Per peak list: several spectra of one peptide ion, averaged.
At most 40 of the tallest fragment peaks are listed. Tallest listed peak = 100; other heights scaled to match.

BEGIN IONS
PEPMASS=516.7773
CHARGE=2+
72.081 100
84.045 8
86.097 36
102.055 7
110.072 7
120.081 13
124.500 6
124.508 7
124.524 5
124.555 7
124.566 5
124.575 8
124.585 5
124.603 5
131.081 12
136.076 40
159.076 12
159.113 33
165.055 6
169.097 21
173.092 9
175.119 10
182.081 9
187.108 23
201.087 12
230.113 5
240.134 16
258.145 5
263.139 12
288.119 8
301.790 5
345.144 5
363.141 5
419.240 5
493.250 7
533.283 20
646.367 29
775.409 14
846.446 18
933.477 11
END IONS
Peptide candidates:
1. VSAELNRPF: 99%
Chemical formula: C46H73N13O14
Explained intensity: 74%
Bonds covered: 7 of 8
Protein match: AsmA family protein YhjG (yhjG, P37645)
Order not shown by the fragments: P8-F9
Marked peaks:
- imm. V, 72.081
- imm. E-H2O, 84.045
- imm. L/I, 86.097
- imm. E, 102.055
- imm. F, 120.081
- int SA-CO, 131.081
- int SA, 159.076
- a2, 159.113
- b2-H2O, 169.097
- int AE-CO, 173.092
- b2, 187.108
- int AE, 201.087
- b3-H2O, 240.134
- b3, 258.145
- y2, 263.139
- int SAE, 288.119
- y3, 419.240
- y4, 533.283
- y5, 646.367
- y6, 775.409
- y7, 846.446
- y8, 933.477

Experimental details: Material from Escherichia coli was analysed. MS2 fragmentation method: HCD.